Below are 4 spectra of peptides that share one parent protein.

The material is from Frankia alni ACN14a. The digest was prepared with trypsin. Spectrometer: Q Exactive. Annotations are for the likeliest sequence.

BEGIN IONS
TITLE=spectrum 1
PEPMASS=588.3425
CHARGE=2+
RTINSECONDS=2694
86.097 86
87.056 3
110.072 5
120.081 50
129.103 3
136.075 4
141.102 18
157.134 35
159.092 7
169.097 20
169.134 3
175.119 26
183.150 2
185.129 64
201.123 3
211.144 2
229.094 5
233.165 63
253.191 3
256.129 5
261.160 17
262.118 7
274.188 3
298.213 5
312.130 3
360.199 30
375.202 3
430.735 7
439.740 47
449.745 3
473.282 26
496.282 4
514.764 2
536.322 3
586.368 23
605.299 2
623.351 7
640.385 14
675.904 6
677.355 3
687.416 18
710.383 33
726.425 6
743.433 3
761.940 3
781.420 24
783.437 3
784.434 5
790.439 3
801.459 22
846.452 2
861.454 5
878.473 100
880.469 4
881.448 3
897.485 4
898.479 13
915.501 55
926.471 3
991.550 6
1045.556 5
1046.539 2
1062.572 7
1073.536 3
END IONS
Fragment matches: y1 (175.119), y2 (274.188), y4 (536.322), y5 (623.351), y6 (710.383), y7 (781.420), y8 (878.473), y8²⁺ (439.740), y9 (991.550), y9²⁺ (496.282), b2 (185.129), b3 (298.213), y8-NH3 (861.454), y8-H2O²⁺ (430.735), a2 (157.134), int PA-CO (141.102), int PA (169.097), int LP-CO (183.150), int LP (211.144), int PAS (256.129), immonium L/I (86.097), immonium Y (136.075)
Candidate peptides: {"ALLPASSYVVR": "near certain"}
Looks chimeric with: LFNNTLLGQR, 2+, precursor 588.33. Ions: b2 (261.160), y3 (360.199), b3 (375.202), y4 (473.282), y5 (586.368), y6 (687.416), y7 (801.459), y8 (915.501), y9 (1062.572)

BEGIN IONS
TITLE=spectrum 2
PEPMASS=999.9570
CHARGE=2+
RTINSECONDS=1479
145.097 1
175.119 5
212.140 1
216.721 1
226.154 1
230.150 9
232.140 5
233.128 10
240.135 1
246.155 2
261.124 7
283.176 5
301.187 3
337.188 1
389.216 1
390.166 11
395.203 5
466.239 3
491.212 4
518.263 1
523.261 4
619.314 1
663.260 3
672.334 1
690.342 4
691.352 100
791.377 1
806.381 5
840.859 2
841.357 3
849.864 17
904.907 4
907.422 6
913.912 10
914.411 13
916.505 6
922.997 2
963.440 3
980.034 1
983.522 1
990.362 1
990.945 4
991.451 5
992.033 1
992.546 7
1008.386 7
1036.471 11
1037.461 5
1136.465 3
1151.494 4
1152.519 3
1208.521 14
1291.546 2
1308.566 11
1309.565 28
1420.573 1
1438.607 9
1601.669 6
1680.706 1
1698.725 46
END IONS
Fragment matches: y1 (175.119), y2 (232.140), y3 (395.203), y4 (466.239), y5 (523.261), y7 (691.352), y8 (806.381), y9 (907.422), y10 (1036.471), y11 (1151.494), y12 (1208.521), y13 (1309.565), y14 (1438.607), y15 (1601.669), y16 (1698.725), y16²⁺ (849.864), y17²⁺ (913.912), b3 (301.187), b6 (690.342), b9 (963.440), b12 (1308.566), y16-H2O (1680.706), y16-H2O²⁺ (840.859), y16-NH3²⁺ (841.357), y17-H2O²⁺ (904.907), b3-H2O (283.176), b6-H2O (672.334), a2 (145.097), p-H2O²⁺ (990.945), p-NH3²⁺ (991.451), int TK-H2O (212.140), int KP (226.154), int TK (230.150), int PY-CO (233.128), int PY (261.124), int KPY (389.216), int PYE (390.166), int PYET (491.212), int KPYE (518.263), int PYETGD (663.260), y17²⁺ M+1 (914.411)
Candidate peptides: {"ATKPYETGDETDPAGAYGR": "near certain"}

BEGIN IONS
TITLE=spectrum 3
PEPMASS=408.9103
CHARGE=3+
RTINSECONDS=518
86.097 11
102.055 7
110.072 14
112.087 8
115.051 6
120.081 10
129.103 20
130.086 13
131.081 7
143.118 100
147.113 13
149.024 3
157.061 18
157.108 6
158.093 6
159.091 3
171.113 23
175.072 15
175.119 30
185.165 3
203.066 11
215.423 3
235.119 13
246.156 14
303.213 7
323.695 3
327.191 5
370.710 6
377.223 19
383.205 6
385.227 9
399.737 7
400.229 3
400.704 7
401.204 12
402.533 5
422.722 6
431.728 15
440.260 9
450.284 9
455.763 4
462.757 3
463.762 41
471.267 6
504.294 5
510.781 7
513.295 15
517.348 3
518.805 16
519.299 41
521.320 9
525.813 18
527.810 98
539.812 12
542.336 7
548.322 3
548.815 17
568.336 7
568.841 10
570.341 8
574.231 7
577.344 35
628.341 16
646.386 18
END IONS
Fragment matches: y1 (147.113), y5 (542.336), y8²⁺ (471.267), y9²⁺ (527.810), y10²⁺ (577.344), b2 (171.113), b8²⁺ (455.763), b9²⁺ (504.294), b10²⁺ (539.812), y1-H2O (129.103), y1-NH3 (130.086), y6-NH3²⁺ (327.191), y8-NH3²⁺ (462.757), y9-H2O²⁺ (518.805), y9-NH3²⁺ (519.299), y10-H2O²⁺ (568.336), a2 (143.118), immonium L/I (86.097), immonium R-NH3 (112.087), y10-H2O²⁺ M+1 (568.841)
Candidate peptides: {"AVLRDQARPAK": "near certain"}

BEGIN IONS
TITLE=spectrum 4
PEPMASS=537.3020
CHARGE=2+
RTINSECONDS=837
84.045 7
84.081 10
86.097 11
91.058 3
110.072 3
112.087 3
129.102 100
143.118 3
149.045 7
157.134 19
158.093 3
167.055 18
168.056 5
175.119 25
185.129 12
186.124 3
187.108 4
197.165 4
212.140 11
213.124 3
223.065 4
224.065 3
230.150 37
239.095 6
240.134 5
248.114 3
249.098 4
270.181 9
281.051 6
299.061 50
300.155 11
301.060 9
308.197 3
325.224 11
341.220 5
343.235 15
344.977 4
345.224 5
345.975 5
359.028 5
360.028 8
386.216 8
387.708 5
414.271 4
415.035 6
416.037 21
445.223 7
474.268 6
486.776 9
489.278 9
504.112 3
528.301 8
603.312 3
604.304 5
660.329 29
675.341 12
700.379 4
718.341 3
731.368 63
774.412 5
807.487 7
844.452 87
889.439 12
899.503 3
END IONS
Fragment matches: y1 (175.119), y3 (345.224), y4 (474.268), y5 (603.312), y6 (660.329), y7 (731.368), y8 (844.452), y9²⁺ (486.776), b2 (230.150), b3 (343.235), b4 (414.271), y1-NH3 (158.093), b2-H2O (212.140), b2-NH3 (213.124), b3-H2O (325.224), p-H2O²⁺ (528.301), int LA-CO (157.134), int LA (185.129), int EAV (300.155), immonium E-H2O (84.045), immonium K-NH3 (84.081), immonium L/I (86.097), immonium R-NH3 (112.087)
Candidate peptides: {"TKLAGEEAVR": "near certain"}

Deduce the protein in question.
dTDP-4-dehydrorhamnose reductase (FRAAL1230, Q0RRC9).

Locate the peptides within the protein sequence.
AVLRDQARPAK (52-62), ATKPYETGDETDPAGAYGR (123-141), TKLAGEEAVR (142-151), ALLPASSYVVR (152-162).

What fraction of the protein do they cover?
51 of 302 amino acid residues (17%).